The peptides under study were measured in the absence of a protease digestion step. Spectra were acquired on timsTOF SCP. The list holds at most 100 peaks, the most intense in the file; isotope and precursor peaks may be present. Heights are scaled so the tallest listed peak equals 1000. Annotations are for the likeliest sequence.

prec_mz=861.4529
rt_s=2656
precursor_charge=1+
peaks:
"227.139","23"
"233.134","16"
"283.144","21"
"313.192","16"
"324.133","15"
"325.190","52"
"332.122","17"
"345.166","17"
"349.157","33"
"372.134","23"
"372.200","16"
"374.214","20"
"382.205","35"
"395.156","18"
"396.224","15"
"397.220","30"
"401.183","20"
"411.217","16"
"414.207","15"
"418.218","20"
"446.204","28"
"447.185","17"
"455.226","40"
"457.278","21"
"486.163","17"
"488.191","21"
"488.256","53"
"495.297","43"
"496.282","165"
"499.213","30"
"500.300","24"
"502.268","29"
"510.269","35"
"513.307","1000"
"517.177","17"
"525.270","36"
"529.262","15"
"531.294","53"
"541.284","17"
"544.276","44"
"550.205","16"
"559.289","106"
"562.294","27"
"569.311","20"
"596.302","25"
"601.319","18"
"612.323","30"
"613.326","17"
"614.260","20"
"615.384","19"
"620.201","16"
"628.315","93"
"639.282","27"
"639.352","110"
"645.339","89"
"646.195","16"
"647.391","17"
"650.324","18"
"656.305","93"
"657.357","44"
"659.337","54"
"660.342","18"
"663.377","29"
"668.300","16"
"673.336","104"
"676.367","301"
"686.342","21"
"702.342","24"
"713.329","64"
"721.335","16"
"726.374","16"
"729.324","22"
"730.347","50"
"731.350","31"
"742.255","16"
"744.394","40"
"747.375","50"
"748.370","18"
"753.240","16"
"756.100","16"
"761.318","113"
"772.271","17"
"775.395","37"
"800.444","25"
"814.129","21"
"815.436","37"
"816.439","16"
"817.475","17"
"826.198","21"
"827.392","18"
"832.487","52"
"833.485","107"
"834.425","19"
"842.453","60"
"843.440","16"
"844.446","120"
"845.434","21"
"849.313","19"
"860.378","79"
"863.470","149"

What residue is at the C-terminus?
It is leucine or isoleucine (L/I).

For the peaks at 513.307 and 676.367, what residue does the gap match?
Observed difference: 163.060. Matching residue: tyrosine (Y). Residue mass: 163.063.

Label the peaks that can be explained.
513.307 y5, 676.367 y6 +Y, 349.157 b3 +GQY, 446.204 b4 +P, 559.289 b5 +L, 673.336 b6 +N, 730.347 b7 +G, 496.282 y5-NH3, 659.337 y6-NH3, 541.284 b5-H2O, 656.305 b6-NH3, 713.329 b7-NH3, 531.294 a5, 645.339 a6, 843.440 prec-H2O, 844.446 prec-NH3, 325.190 internal PLN, 374.214 internal YPL, 382.205 internal PLNG, 488.256 internal YPLN, 502.268 internal QYPL, 660.342 y6-NH3 M+1, 731.350 b7 M+1

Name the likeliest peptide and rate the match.
GQYPLNGI (very strong)

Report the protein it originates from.
Bromodomain adjacent to zinc finger domain protein 2A (BAZ2A, Q9UIF9), residues 119 to 126.